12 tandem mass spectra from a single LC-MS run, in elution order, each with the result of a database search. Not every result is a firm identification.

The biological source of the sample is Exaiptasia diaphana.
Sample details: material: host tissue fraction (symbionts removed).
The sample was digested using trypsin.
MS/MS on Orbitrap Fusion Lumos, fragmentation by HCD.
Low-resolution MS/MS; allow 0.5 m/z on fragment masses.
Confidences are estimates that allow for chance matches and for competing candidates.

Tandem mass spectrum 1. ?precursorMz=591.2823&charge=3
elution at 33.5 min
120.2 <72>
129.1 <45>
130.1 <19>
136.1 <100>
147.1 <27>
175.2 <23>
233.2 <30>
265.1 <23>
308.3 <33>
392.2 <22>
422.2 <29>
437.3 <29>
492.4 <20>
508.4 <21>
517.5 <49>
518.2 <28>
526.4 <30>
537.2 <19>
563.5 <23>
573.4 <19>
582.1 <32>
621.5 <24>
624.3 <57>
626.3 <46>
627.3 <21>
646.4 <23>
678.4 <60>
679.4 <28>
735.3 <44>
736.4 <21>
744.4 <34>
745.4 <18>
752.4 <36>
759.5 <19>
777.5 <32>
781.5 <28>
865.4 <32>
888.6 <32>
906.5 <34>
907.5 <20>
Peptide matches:
1. GHLIAADVELQSDC(cam)DK at M+1 | 99%
PTMs: carbamidomethylation on C14
Monoisotopic mass: 1769.8254 Da
Explained intensity: 47%
Bond coverage: 11 of 15
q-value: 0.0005
Neutral mass: 1770.825 Da (M+1 peak)
Order taken from the database: G1-L3, I4-A5, C14-D15
Peaks accounted for: 129.1 y1-H2O, 147.1 y1, 308.3 b3, 422.2 y3, 492.4 b5, 537.2 y4, 563.5 b6, 624.3 y5, 678.4 b7, 679.4 b7+i, 735.3 y6-NH3, 736.4 y6-NH3+i, 752.4 y6, 759.5 b8-H2O, 777.5 b8, 865.4 y7, 888.6 b9-H2O, 906.5 b9, 907.5 b9+i

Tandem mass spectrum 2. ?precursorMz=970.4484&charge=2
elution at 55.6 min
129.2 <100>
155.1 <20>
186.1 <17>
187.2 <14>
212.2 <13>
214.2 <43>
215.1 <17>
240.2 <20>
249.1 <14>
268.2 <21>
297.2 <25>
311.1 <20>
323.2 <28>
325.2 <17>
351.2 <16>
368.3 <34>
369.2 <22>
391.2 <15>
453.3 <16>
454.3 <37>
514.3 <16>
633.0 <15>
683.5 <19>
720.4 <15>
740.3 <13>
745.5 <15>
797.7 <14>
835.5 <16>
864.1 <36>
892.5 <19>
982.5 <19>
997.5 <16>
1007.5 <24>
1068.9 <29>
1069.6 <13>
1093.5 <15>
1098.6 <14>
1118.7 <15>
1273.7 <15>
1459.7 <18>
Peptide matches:
1. (cam)-VGPGLGEYQFDKETLDD | 85%
PTMs: carbamidomethylation on the N-terminus
Monoisotopic mass: 1938.8847 Da
Mass error: -1.3 ppm
Explained intensity: 48%
Bond coverage: 10 of 16
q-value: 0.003
Source protein: Ferritin (A0A913XC47)
Neutral mass: 1938.882 Da
Order taken from the database: G6-E7, Y8-Q9, K12-L15
Peaks accounted for: 129.2 a1, 186.1 a2, 214.2 b2, 249.1 y2, 311.1 b3, 351.2 b4-NH3, 368.3 b4, 453.3 a5, 720.4 y6, 835.5 y7, 864.1 y15²⁺, 892.5 y16²⁺, 982.5 y8, 1093.5 y9-NH3, 1273.7 y10, 1459.7 y12

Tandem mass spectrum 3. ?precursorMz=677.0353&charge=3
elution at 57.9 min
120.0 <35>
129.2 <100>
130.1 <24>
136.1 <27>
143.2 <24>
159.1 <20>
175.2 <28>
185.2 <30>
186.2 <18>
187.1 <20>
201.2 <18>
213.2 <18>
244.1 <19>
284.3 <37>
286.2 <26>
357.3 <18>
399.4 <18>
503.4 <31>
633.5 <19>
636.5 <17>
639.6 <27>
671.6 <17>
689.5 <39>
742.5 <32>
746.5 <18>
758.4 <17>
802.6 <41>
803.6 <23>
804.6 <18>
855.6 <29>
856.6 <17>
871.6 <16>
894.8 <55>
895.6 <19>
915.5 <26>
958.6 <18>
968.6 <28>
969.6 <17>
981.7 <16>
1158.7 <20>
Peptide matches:
1. LKGTNDELNELLE(cam)SLKR | 90%
PTMs: carbamidomethylation on E13
Monoisotopic mass: 2028.0851 Da
Mass error: -0.5 ppm
Explained intensity: 39%
Bond coverage: 9 of 16
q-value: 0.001
Neutral mass: 2028.084 Da
Order taken from the database: G3-E7, N9-E10, S14-K16
Peaks accounted for: 175.2 y1, 286.2 y2-NH3, 399.4 y3-NH3, 503.4 y4, 636.5 y10²⁺, 639.6 y16³⁺, 689.5 y5, 758.4 b7, 802.6 y6, 803.6 y6+i, 871.6 b8, 894.8 y15²⁺, 915.5 y7, 958.6 y16²⁺, 1158.7 y9

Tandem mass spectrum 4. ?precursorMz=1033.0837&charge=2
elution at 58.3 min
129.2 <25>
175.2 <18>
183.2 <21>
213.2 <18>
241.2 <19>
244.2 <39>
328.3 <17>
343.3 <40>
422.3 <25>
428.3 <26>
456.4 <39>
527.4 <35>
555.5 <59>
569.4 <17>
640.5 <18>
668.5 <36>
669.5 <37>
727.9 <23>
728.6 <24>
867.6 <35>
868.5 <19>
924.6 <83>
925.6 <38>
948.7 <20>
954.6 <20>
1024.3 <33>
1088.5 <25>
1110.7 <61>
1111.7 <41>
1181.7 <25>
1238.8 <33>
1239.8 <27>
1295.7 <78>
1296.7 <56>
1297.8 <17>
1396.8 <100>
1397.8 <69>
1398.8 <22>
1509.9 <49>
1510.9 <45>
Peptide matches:
1. KDVLVITGGAWGPTPAAAALR at M+1 | 99%
PTMs: none
Monoisotopic mass: 2063.1528 Da
Explained intensity: 79%
Bond coverage: 13 of 20
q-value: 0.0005
Source protein: Uncharacterized protein (A0A913YK56)
Neutral mass: 2064.153 Da (M+1 peak)
Order taken from the database: K1-D2, P13-T14, P15-L20
Peaks accounted for: 175.2 y1, 244.2 b2, 343.3 b3, 428.3 a4, 456.4 b4, 527.4 a5, 555.5 b5, 640.5 a6, 668.5 b6, 669.5 y7, 867.6 y9, 868.5 y9+i, 924.6 y10, 925.6 y10+i, 954.6 b10, 1110.7 y11, 1111.7 y11+i, 1181.7 y12, 1238.8 y13, 1239.8 y13+i, 1295.7 y14, 1296.7 y14+i, 1396.8 y15, 1397.8 y15+i, 1509.9 y16, 1510.9 y16+i

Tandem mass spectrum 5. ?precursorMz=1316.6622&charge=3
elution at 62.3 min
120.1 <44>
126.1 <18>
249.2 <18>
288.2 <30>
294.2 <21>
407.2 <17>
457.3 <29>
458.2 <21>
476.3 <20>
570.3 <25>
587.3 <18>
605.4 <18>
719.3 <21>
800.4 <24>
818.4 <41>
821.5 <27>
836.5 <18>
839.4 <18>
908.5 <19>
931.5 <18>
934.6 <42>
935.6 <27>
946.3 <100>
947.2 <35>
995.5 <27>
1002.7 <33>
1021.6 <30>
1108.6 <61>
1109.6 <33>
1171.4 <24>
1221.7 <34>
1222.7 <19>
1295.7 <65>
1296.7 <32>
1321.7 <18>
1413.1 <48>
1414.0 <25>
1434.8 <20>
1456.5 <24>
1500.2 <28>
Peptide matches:
1. GTFTSEGGVLSSPETGVSIHIPQGAIEPNKEQEIYFK at M+1 | 90%
PTMs: none
Monoisotopic mass: 3945.9636 Da
Explained intensity: 57%
Bond coverage: 12 of 36
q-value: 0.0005
Source protein: Tight junction protein ZO-1-like (A0A913X555)
Neutral mass: 3946.965 Da (M+1 peak)
Order taken from the database: G1-T4, S5-V9, P13-V17, S18-H20, P22-E27, P28-E33, F36-K37
Peaks accounted for: 120.1 immonium F, 288.2 b3-H2O, 294.2 y2, 407.2 b4, 457.3 y3, 476.3 b5-H2O, 570.3 y4, 605.4 b6-H2O, 719.3 b8-H2O, 818.4 b9-H2O, 836.5 b9, 931.5 b10-H2O, 946.3 y16²⁺, 1002.7 y17²⁺, 1171.4 y20²⁺, 1295.7 y10, 1296.7 y10+i, 1321.7 a14, 1413.1 y25²⁺, 1456.5 y26²⁺, 1500.2 y27²⁺

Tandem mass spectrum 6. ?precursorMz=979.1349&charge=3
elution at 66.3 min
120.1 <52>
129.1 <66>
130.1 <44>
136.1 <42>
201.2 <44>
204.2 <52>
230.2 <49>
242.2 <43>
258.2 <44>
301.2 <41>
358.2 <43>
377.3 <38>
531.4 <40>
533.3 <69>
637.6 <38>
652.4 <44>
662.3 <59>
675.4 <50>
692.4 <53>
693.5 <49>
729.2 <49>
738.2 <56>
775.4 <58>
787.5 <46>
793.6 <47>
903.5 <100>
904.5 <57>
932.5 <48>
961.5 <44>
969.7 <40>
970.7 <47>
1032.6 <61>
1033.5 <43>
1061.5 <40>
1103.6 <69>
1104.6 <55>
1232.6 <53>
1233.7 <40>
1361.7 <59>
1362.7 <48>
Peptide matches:
1. RLEM(ox)EKEELQTAVEEAEGALEAEEGK at M+1 | 99%
PTMs: oxidation on M4
Monoisotopic mass: 2933.3812 Da
Explained intensity: 60%
Bond coverage: 13 of 25
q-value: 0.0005
Neutral mass: 2934.383 Da (M+1 peak)
Order taken from the database: R1-E5, K6-E7, L9-A12, G18-A19, A22-E24, G25-K26
Peaks accounted for: 129.1 a1 or y1-H2O, 204.2 y2, 242.2 a2, 531.4 b8²⁺, 533.3 y5, 662.3 y6, 675.4 b5, 738.2 b12²⁺, 775.4 y7, 787.5 b13²⁺, 903.5 y9, 904.5 y9+i, 932.5 b7, 1032.6 y10, 1033.5 y10+i, 1061.5 b8, 1103.6 y11, 1104.6 y11+i, 1232.6 y12, 1233.7 y12+i, 1361.7 y13, 1362.7 y13+i

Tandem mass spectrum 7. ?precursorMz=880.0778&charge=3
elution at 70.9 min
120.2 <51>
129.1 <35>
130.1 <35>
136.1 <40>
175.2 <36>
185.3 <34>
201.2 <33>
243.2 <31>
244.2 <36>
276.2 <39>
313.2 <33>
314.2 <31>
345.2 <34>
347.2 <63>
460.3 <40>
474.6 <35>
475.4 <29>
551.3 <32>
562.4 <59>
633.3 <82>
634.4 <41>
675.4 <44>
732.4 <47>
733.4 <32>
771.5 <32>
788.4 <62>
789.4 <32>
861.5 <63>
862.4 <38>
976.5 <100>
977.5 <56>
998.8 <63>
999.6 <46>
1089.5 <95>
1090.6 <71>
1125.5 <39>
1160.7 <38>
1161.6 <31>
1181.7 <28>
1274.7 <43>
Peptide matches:
1. M(ox)QAITNIC(cam)STVQNALDEVASNGER at M+1 | 98%
PTMs: oxidation on M1 and carbamidomethylation on C8
Monoisotopic mass: 2636.2170 Da
Explained intensity: 64%
Bond coverage: 14 of 23
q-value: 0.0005
Neutral mass: 2637.212 Da (M+1 peak)
Order taken from the database: M1-Q2, T5-N6, C8-Q12, S20-E23
Peaks accounted for: 120.2 a1, 175.2 y1, 276.2 b2, 347.2 b3, 460.3 b4, 562.4 y5, 633.3 y6, 634.4 y6+i, 675.4 b6, 732.4 y7, 788.4 b7, 789.4 b7+i, 861.5 y8, 862.4 y8+i, 976.5 y9, 977.5 y9+i, 1089.5 y10, 1090.6 y10+i, 1160.7 y11, 1161.6 y11+i, 1181.7 y22²⁺, 1274.7 y12

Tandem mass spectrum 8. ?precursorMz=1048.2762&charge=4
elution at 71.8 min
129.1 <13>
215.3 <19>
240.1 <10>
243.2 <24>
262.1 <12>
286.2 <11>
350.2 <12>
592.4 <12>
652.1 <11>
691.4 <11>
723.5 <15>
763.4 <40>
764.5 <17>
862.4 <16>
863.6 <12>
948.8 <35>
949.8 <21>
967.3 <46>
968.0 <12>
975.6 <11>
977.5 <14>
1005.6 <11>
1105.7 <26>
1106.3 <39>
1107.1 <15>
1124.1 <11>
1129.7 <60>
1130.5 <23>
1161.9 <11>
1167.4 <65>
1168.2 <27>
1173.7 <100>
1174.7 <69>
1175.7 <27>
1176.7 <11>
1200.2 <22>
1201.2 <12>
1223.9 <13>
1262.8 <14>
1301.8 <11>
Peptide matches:
1. LEYDAVLAGDEDPFRLEMATGPPGTLEKPTIVPSAFGER at M+1 | 90%
PTMs: none
Monoisotopic mass: 4188.0725 Da
Explained intensity: 66%
Bond coverage: 13 of 38
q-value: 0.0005
Source protein: Uncharacterized protein (A0A913YB59)
Neutral mass: 4189.076 Da (M+1 peak)
Order taken from the database: L1-E2, Y3-D4, G9-E11, D12-G21, P22-E27, P29-T30, P33-R39
Peaks accounted for: 215.3 a2, 243.2 b2, 286.2 y2-H2O, 592.4 b5, 691.4 b6, 763.4 y7, 764.5 y7+i, 862.4 y8, 948.8 y18²⁺, 967.3 y27³⁺ or b17²⁺, 975.6 y9, 1005.6 y28³⁺, 1105.7 y31³⁺, 1129.7 y32³⁺, 1167.4 y33³⁺, 1173.7 y11, 1174.7 y11+i, 1200.2 y34³⁺, 1223.9 y35³⁺, 1301.8 y12

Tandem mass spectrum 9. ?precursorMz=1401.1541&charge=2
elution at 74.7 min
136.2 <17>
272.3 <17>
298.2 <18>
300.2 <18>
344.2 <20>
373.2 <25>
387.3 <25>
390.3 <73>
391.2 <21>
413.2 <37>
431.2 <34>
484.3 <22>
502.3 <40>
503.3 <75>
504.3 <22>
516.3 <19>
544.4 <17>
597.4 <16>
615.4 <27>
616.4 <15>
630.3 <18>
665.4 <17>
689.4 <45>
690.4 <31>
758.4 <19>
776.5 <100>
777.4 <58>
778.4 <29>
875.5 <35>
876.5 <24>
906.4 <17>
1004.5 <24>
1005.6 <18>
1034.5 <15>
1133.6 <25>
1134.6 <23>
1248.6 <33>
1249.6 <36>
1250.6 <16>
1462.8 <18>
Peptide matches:
1. LDDSLAYQQFSANVDEEVSWINEK at M+1 | 98%
PTMs: none
Monoisotopic mass: 2799.2875 Da
Explained intensity: 73%
Bond coverage: 15 of 23
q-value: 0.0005
Source protein: Spectrin alpha chain (A0A913XIN2)
Neutral mass: 2800.294 Da (M+1 peak)
Order taken from the database: L1-D3, F10-V14, N22-K24
Peaks accounted for: 136.2 immonium Y, 344.2 b3, 373.2 y3-NH3, 390.3 y3, 391.2 y3+i, 413.2 b4-H2O, 431.2 b4, 503.3 y4, 504.3 y4+i, 516.3 a5, 544.4 b5, 597.4 b6-H2O, 615.4 b6, 689.4 y5, 758.4 y6-H2O, 776.5 y6, 777.4 y6+i, 778.4 b7, 875.5 y7, 876.5 y7+i, 906.4 b8, 1004.5 y8, 1005.6 y8+i, 1034.5 b9, 1133.6 y9, 1248.6 y10

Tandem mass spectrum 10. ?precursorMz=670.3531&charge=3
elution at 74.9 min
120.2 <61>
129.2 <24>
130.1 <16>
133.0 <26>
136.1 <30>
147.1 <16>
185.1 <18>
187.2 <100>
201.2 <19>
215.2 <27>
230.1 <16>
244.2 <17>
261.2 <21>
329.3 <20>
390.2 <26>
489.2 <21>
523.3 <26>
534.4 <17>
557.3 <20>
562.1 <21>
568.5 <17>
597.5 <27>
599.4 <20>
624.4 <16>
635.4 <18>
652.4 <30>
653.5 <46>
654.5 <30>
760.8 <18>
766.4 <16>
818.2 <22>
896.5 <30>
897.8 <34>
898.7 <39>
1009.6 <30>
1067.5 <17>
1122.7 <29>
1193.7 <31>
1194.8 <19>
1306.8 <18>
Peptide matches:
1. DVC(cam)NDVLALLTNH(cam)LINK | 50%
Neutral mass: 2008.037 Da
Peaks accounted for: 129.2 y1-H2O, 147.1 y1, 187.2 a2, 215.2 b2, 244.2 y2-NH3 or y4²⁺, 261.2 y2, 489.2 b4, 557.3 b10²⁺, 562.1 y9²⁺, 597.5 y10²⁺, 653.5 y11²⁺, 760.8 y13²⁺, 818.2 y14²⁺, 896.5 y7, 897.8 y15²⁺, 1009.6 y8, 1122.7 y9, 1193.7 y10, 1194.8 y10+i, 1306.8 y11

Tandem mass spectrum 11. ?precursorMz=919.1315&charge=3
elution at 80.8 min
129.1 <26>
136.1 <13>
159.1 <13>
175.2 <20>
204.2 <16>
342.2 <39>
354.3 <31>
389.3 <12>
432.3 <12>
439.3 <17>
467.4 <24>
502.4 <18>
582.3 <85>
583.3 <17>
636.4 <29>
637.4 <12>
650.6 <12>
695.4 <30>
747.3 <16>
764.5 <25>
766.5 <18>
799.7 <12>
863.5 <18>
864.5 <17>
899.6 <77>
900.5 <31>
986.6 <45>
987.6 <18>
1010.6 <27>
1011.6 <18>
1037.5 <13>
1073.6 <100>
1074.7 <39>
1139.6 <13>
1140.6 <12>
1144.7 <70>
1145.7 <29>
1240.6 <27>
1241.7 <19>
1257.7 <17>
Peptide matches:
1. (cam)-YKPTQPEISSEVVTEFVQGFLDGK | 25%
2. YKPTQPEISSE(cam)VVTEFVQGFLDGK | 5%
3. YKPTQPE(cam)ISSEVVTEFVQGFLDGK | 5%
The peaks do not settle the modification site.
Neutral mass: 2754.373 Da
Peaks accounted for for the leading candidate: 129.1 y1-H2O, 136.1 immonium Y, 175.2 b2²⁺, 204.2 y2, 432.3 y4, 636.4 y6, 637.4 y6+i, 764.5 y7, 863.5 y8, 986.6 a8, 1010.6 y9, 1011.6 y9+i, 1073.6 a9, 1139.6 y10, 1240.6 y11, 1241.7 y11+i

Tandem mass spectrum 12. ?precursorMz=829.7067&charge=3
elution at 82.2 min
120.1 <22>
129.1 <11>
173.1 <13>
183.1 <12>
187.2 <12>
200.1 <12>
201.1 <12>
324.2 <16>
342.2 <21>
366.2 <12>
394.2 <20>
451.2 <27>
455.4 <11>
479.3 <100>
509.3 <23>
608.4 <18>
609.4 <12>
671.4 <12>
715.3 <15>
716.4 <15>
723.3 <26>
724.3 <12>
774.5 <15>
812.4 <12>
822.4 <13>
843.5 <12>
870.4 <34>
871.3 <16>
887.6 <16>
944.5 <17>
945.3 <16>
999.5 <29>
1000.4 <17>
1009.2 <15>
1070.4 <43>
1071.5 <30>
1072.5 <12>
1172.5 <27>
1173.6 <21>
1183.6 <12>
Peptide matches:
1. AQGDGLETATIDMLAEFDVDC(cam)SK at M+1 | 99%
PTMs: carbamidomethylation on C21
Monoisotopic mass: 2485.0989 Da
Explained intensity: 57%
Bond coverage: 14 of 22
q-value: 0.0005
Neutral mass: 2486.098 Da (M+1 peak)
Order taken from the database: A1-Q2, G3-E7, T8-A9, C21-K23
Peaks accounted for: 120.1 immonium F, 129.1 y1-H2O or b3²⁺, 183.1 b2-NH3, 200.1 b2, 394.2 y3, 509.3 y4, 608.4 y5, 671.4 b7, 715.3 y12²⁺, 723.3 y6, 724.3 y6+i, 822.4 y14²⁺, 843.5 b9, 870.4 y7, 871.3 y7+i, 944.5 b10, 999.5 y8, 1000.4 y8+i, 1070.4 y9, 1071.5 y9+i, 1172.5 b12, 1173.6 b12+i, 1183.6 y10